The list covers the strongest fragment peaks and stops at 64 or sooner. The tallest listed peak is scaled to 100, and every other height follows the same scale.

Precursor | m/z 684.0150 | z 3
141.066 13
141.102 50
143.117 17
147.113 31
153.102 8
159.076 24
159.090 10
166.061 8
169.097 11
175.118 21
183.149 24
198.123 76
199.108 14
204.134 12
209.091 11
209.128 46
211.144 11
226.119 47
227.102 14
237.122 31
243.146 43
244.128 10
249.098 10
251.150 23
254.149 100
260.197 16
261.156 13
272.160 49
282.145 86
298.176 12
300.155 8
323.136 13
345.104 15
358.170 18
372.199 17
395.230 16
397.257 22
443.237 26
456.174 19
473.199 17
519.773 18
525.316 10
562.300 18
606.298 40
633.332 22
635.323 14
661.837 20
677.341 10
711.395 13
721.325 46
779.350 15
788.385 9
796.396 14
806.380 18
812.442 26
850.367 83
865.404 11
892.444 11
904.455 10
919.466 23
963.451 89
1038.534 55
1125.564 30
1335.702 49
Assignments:
147.113  y1+
260.197  y2+
397.257  y3+
525.316  y4+
711.395  y5+
812.442  y6+
1038.534  y8+
519.773  y8++
1125.564  y9+
1335.702  y11+
244.128  b2+
358.170  b3+
473.199  b4+
226.119  b2-H2O+
227.102  b2-NH3+
456.174  b4-NH3+
298.176  int PLS
395.230  int PLSP
779.350  int PETWQH
159.090  Imm-W
Candidate: GK[Carboxymethyl]NDNKPLSPETWQHLK
How sure: likely, 70%

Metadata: Organism of origin: Escherichia coli. enzyme=trypsin. How were the spectra acquired? On Q Exactive, using HCD.